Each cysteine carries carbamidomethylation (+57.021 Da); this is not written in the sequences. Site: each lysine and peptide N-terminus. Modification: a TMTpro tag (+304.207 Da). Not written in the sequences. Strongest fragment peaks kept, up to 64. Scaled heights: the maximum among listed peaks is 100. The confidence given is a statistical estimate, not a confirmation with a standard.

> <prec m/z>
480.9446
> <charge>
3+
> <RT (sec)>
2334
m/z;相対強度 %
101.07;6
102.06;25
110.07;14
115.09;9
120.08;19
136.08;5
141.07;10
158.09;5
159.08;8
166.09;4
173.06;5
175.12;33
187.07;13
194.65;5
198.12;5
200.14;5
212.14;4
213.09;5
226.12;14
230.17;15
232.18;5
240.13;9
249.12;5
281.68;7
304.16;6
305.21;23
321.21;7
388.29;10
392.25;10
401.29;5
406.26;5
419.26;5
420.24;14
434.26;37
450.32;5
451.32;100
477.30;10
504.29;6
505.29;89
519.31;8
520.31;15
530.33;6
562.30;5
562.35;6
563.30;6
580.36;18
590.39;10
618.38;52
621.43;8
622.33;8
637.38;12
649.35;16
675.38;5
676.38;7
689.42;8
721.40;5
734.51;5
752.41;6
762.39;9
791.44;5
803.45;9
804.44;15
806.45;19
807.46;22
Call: EALADGEK (0.99)
Modifications: only the fixed ones | Precursor mass error: +0.2 ppm | Bonds covered: 7 of 7 | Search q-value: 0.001
Explained peaks:
451.32 y1
505.29 b2
618.38 b3
434.26 b1
102.06 immonium E
305.21 intact tag
580.36 y2
804.44 b5
187.07 internal-AD
637.38 y3
590.39 a3
477.30 a2
159.08 internal-AD-CO
689.42 b4
281.68 y2-H2O^2
752.41 y4
562.35 y2-H2O
504.29 y7^2
173.06 internal-DG
406.26 a1

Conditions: The sample originates from Arabidopsis thaliana. Nine-day-old seedlings were lysed in SDT buffer, digested with trypsin by FASP, and 100 µg peptides per sample were TMT-labelled. The pooled peptides were fractionated and analysed by LC-MS/MS on a Q Exactive HF. The sample: material: seedlings; medium: MS solid medium. Digestion enzyme: trypsin. The measurements used Q Exactive HF as the mass spectrometer and HCD for fragmentation.